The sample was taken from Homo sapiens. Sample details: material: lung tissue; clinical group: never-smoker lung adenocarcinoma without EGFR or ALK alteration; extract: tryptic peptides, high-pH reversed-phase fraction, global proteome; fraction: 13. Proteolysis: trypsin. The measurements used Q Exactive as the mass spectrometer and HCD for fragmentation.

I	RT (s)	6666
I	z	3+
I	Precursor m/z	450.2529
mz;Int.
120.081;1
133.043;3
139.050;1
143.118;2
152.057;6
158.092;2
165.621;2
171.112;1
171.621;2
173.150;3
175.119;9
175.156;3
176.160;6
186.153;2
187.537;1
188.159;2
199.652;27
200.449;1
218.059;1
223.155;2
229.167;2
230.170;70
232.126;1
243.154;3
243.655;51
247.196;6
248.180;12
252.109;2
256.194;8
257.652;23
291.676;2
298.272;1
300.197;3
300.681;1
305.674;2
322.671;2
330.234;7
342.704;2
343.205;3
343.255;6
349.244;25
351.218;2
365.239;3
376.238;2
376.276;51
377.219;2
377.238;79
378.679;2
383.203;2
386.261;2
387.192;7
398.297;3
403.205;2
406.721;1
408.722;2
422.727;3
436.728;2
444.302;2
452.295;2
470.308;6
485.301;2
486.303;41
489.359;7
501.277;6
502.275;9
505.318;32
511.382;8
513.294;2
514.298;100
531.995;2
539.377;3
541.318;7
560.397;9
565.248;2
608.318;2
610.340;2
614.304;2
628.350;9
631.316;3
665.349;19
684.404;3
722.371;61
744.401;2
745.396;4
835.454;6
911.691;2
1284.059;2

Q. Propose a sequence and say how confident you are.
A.
1) (+229.16)-FHIGC(+57.02)EK(+229.16) (0.99)

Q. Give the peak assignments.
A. 514.30 [b2], 377.24 [b1], 230.17 [intact tag], 722.37 [y4], 376.28 [y1], 486.30 [a2], 505.32 [y2], 349.24 [a1], 257.65 [b2^2+], 665.35 [y3], 835.45 [y5], 684.40 [b4], 133.04 [C(cam) immonium], 342.70 [b4^2+], 143.12 [internal IG-CO], 171.11 [internal IG], 120.08 [F immonium], 218.06 [internal GC(+57.02)]

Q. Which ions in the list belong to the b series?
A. b1, b2 and b4.